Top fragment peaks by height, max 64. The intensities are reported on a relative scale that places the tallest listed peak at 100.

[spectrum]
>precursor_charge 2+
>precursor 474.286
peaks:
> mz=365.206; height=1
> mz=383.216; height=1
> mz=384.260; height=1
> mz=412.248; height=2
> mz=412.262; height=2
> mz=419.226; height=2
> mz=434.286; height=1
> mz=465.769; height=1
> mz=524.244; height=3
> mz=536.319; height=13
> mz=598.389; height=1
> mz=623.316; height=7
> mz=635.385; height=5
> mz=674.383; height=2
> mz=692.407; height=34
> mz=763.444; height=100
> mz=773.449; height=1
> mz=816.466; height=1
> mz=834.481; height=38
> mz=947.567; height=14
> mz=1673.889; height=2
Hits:
#1 LAAGVK[hydroxyisobutyryl]FR [90%]
Molecular formula: C44H74N12O11; Matched intensity: 88%; Cleavages seen: 6 of 7; Protein: Phosphatidylinositol N-acetylglucosaminyltransferase subunit Q (Pigq, Q9QYT7); Protein's organism: Mus musculus; Neutral mass: 946.557 Da; Residues whose order the peaks leave open: K6-F7
Peaks accounted for:
- y(6), 763.444
- y(7), 834.481
- y(5), 692.407
- p, 947.567
- y(3), 536.319
- y(4), 635.385
- p-NH3++, 465.769
- b(7), 773.449

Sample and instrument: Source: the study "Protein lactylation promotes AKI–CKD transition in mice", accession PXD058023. Taxonomy: Mus musculus. Digest: trypsin. Which instrument? timsTOF Pro. Where isotope peaks gave a fragment's charge, it was converted to its singly charged m/z.